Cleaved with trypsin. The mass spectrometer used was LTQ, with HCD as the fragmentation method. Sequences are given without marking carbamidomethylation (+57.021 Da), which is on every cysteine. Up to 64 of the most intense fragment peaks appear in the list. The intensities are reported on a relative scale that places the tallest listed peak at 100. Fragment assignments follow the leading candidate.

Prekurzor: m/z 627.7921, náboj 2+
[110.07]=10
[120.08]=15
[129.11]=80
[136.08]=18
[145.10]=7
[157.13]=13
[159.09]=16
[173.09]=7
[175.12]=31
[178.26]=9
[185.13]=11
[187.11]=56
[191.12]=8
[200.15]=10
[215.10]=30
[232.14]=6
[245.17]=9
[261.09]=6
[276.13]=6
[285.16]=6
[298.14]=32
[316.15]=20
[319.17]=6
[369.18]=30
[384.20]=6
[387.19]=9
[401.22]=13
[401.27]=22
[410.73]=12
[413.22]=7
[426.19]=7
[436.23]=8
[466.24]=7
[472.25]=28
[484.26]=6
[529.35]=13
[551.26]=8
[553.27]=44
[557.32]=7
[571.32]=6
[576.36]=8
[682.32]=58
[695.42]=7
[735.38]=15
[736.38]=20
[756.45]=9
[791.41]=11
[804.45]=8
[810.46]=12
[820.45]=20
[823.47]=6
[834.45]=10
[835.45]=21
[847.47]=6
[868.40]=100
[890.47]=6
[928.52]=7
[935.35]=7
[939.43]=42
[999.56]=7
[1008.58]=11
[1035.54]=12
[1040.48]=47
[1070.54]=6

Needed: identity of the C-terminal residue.
That is arginine (R).

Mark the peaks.
imm(F) 120.08
internal-TA-CO 145.10
imm(W) 159.09
internal-TA 173.09
y1 175.12
a2 187.11
b2 215.10
y2 232.14
b3-H2O 298.14
b3 316.15
y3 319.17
b4-H2O 369.18
b4 387.19
y7-NH3^2+ 426.19
y4 466.24
y5 553.27
y6 682.32
y7 868.40
y8 939.43
y9 1040.48

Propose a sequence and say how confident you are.
DVTAWESFSGR
Confidence: high